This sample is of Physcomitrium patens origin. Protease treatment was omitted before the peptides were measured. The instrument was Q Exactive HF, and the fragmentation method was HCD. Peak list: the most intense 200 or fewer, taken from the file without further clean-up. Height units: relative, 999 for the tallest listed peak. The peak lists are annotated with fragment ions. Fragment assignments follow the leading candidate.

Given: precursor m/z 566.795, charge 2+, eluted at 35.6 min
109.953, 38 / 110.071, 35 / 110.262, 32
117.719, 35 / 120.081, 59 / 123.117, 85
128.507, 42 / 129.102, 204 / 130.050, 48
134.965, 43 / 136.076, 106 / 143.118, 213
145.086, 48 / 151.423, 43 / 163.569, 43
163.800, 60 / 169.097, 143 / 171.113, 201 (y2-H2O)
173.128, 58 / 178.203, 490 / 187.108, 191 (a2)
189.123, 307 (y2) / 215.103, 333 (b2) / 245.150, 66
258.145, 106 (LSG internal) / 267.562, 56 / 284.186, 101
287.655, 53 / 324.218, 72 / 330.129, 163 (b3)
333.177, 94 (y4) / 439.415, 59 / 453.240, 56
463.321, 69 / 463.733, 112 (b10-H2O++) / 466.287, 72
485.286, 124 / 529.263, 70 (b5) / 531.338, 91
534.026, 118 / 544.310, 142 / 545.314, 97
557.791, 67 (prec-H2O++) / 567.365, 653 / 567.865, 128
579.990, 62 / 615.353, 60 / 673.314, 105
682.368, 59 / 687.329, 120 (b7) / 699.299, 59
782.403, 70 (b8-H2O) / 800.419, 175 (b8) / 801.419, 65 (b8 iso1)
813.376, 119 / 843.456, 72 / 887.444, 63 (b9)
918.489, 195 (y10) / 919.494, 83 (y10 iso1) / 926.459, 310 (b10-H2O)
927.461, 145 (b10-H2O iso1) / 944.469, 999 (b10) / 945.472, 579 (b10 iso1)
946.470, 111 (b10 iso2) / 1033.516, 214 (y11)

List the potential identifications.
VDDAKSALSGLG (prob. 99%)